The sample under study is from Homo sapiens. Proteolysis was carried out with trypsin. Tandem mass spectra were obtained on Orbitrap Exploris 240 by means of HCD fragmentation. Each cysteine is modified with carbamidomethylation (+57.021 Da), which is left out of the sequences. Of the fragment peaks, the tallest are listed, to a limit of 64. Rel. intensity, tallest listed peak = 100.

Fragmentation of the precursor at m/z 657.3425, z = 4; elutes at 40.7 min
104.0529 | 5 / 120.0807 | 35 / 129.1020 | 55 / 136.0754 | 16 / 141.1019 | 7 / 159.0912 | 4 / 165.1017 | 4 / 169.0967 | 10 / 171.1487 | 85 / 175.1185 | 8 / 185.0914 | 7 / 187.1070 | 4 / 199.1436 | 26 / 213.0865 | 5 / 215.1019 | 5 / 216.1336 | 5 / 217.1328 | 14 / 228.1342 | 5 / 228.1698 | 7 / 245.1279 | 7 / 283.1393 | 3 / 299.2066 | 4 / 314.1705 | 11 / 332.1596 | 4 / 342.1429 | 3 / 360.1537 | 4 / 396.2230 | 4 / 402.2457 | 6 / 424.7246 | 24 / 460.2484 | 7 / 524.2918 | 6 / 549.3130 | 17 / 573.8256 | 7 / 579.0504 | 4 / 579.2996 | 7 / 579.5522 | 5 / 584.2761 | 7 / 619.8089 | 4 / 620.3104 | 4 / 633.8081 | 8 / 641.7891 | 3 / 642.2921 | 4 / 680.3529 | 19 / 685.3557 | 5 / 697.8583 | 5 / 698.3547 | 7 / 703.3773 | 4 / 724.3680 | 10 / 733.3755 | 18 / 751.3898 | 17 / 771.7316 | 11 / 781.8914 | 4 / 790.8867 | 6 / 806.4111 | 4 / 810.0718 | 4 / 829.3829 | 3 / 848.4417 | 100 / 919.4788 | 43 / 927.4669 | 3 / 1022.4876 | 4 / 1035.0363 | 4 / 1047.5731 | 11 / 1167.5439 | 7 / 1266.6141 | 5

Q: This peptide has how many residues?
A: The peptide has 22 residues.

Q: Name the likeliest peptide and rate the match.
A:
- VVDPFSKKDWYDVKAPAMFNIR: 99%

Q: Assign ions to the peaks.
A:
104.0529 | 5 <Imm-M> / 120.0807 | 35 <Imm-F> / 129.1020 | 55 <n/a> / 136.0754 | 16 <Imm-Y> / 141.1019 | 7 <int. AP-CO> / 159.0912 | 4 <Imm-W> / 165.1017 | 4 <n/a> / 169.0967 | 10 <int. AP> / 171.1487 | 85 <a2> / 175.1185 | 8 <y1> / 185.0914 | 7 <int. DP-CO> / 187.1070 | 4 <int. VD-CO> / 199.1436 | 26 <b2> / 213.0865 | 5 <int. DP> / 215.1019 | 5 <int. VD> / 216.1336 | 5 <int. SK> / 217.1328 | 14 <int. PF-CO> / 228.1342 | 5 <int. NI> / 228.1698 | 7 <int. VK> / 245.1279 | 7 <int. PF> / 283.1393 | 3 <n/a> / 299.2066 | 4 <int. VKA> / 314.1705 | 11 <b3> / 332.1596 | 4 <int. PFS> / 342.1429 | 3 <n/a> / 360.1537 | 4 <int. DPF> / 396.2230 | 4 <n/a> / 402.2457 | 6 <y3> / 424.7246 | 24 <y7++> / 460.2484 | 7 <y8++> / 524.2918 | 6 <y9++> / 549.3130 | 17 <y4> / 573.8256 | 7 <y10++> / 579.0504 | 4 <y19++++> / 579.2996 | 7 <y19++++ 13C> / 579.5522 | 5 <y19++++ 13C2> / 584.2761 | 7 <n/a> / 619.8089 | 4 <n/a> / 620.3104 | 4 <n/a> / 633.8081 | 8 <n/a> / 641.7891 | 3 <n/a> / 642.2921 | 4 <n/a> / 680.3529 | 19 <y5> / 685.3557 | 5 <n/a> / 697.8583 | 5 <n/a> / 698.3547 | 7 <n/a> / 703.3773 | 4 <int. PFSKKD> / 724.3680 | 10 <n/a> / 733.3755 | 18 <n/a> / 751.3898 | 17 <y6> / 771.7316 | 11 <y19+++> / 781.8914 | 4 <n/a> / 790.8867 | 6 <n/a> / 806.4111 | 4 <n/a> / 810.0718 | 4 <y20+++> / 829.3829 | 3 <n/a> / 848.4417 | 100 <y7> / 919.4788 | 43 <y8> / 927.4669 | 3 <y15++> / 1022.4876 | 4 <n/a> / 1035.0363 | 4 <y17++> / 1047.5731 | 11 <y9> / 1167.5439 | 7 <n/a> / 1266.6141 | 5 <n/a>